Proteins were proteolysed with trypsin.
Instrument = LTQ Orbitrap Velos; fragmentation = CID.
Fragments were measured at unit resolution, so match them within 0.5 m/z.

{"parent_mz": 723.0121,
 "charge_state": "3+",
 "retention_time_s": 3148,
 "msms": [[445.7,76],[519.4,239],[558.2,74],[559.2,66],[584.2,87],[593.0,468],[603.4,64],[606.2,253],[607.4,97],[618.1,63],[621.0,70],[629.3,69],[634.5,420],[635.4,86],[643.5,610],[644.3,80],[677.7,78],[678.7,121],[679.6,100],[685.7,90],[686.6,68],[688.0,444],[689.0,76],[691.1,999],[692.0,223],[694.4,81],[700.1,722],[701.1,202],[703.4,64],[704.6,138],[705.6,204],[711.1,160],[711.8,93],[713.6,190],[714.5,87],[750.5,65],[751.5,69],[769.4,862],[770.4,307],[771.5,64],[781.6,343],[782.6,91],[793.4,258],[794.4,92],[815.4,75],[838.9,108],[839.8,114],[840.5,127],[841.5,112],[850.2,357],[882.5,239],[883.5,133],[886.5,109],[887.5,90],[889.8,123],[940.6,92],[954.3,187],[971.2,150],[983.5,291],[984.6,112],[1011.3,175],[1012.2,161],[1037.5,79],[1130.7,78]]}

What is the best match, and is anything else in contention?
{"VHGHFGSAPFFTIYDTENK": "99%"}

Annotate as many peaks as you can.
mz,ion
606.2,y5
769.4,y6
882.5,y7
983.5,y8
688.0,y11++
793.4,b8
445.7,b9++
1037.5,b10
519.4,b10++
593.0,b11++
643.5,b12++
700.1,b13++
781.6,b14++
838.9,b15++
1011.3,b18++
634.5,b12-H2O++
691.1,b13-H2O++
694.4,a7
607.4,y5 isotope
770.4,y6 isotope
794.4,b8 isotope
883.5,y7 isotope
984.6,y8 isotope